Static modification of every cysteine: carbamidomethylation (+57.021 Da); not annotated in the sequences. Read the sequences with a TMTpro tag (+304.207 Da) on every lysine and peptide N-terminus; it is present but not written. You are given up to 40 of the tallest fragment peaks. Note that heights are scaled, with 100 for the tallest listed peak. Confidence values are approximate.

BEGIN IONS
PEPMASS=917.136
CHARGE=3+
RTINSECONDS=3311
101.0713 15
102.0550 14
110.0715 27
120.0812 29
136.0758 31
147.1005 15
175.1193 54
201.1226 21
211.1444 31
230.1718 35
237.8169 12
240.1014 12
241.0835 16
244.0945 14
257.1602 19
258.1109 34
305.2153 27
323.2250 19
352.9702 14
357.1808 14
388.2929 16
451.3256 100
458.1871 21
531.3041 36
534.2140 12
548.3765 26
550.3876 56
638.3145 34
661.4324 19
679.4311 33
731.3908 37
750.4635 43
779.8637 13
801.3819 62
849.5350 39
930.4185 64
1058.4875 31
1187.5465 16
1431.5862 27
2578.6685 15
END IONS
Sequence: MDSYEQEEDIDQIVAEVK
Est. probability: 99%
Mods: only the fixed ones
Chemical formula: C106[13C]14H191N23[15N]4O43S
Bonds covered: 10 of 17
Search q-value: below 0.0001
Precursor neutral mass: 2748.386 Da
Stretches of unproven order: M1-S3, E7-D9, I10-I13
What each peak is:
451.3256,y1
930.4185,b5
801.3819,b4
550.3876,y2
750.4635,y4
849.5350,y5
638.3145,b3
679.4311,y3
1058.4875,b6
136.0758,Y immonium
305.2153,tag ion
1431.5862,b9
101.0713,Q immonium
244.0945,internal DQ
102.0550,E immonium

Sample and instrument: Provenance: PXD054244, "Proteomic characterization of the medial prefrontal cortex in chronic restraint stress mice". Source species: Mus musculus. Digestion: trypsin. Acquired on Orbitrap Fusion Lumos.